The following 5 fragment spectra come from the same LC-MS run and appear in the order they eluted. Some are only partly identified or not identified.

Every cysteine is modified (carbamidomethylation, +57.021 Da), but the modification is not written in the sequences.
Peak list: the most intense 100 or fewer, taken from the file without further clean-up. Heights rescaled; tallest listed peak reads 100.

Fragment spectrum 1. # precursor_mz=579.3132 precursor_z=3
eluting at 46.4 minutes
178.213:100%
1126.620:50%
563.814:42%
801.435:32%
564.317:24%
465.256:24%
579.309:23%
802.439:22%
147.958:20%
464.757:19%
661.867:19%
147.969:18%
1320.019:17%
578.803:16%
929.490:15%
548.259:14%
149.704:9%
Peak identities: 464.757 [y6(2+)], 563.814 [y8(2+)], 564.317 [y8(2+) 13C], 579.309 [precursor(3+)], 661.867 [y10(2+)], 1126.620 [y8]
Candidate sequences:
#1 QSPTPVPTNK(gg)HFIR - low

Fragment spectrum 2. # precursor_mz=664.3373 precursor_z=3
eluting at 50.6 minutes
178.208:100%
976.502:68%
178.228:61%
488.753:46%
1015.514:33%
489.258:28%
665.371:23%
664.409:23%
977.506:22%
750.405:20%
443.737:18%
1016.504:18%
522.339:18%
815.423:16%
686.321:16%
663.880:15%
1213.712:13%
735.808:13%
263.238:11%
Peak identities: 443.737 [b7(2+)], 488.753 [y8(2+)], 489.258 [y8(2+) 13C], 750.405 [y6], 815.423 [b6], 976.502 [y8], 977.506 [y8 13C], 1015.514 [b8]
Candidate sequences:
#1 SK(gg)KVEEAEPEEFVVEK - low
#2 SKK(gg)VEEAEPEEFVVEK - low
The site of the modification is ambiguous.

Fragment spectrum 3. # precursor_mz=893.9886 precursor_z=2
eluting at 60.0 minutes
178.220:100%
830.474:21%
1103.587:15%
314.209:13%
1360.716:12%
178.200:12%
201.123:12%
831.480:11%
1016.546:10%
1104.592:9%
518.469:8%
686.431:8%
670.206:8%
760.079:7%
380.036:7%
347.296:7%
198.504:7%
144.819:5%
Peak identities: 201.123 [b2], 314.209 [b3], 830.474 [y7], 831.480 [y7 13C], 1016.546 [y8], 1103.587 [y9], 1104.592 [y9 13C]
Candidate sequences:
#1 TVIIEQSWGSPK(gg)VTK - high

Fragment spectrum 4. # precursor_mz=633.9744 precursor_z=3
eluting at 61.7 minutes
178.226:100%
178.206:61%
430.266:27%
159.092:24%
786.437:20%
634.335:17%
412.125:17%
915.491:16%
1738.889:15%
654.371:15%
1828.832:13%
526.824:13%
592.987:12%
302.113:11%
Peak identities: 159.092 [imm W], 430.266 [y4], 654.371 [y6-18], 786.437 [y7], 915.491 [y8]
Candidate sequences:
#1 K(gg)QDPDTWENELPVSK - low

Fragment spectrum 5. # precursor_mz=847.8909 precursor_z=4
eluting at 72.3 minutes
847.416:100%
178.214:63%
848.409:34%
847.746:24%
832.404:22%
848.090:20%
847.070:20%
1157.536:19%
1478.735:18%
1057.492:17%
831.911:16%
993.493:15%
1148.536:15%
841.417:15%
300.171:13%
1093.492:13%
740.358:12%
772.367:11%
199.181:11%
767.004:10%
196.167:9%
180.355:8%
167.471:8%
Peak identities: 300.171 [b2], 831.911 [y15(2+)], 993.493 [y8], 1478.735 [y13]
Candidate sequences:
#1 LWTSASDQQMTEFSNPSPSTSISAEGK(gg)TMR - low

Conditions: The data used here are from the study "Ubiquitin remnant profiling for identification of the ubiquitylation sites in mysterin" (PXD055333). The biological source of the sample is Homo sapiens. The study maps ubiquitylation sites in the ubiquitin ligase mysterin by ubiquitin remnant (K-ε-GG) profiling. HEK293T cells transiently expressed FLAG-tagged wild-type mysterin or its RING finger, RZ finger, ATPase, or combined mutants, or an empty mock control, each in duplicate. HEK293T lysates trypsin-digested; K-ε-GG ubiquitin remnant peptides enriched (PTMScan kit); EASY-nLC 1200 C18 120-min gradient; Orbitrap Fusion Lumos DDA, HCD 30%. Sample conditions: strain: HEK293T; material: cells; genotype: mysterin RING finger and RZ finger mutant (H4014N/H4509A) overexpression; extract: K-ε-GG ubiquitin remnant peptide enrichment. The peptides come from proteins digested with trypsin. How were the spectra acquired? On Orbitrap Fusion Lumos, using HCD.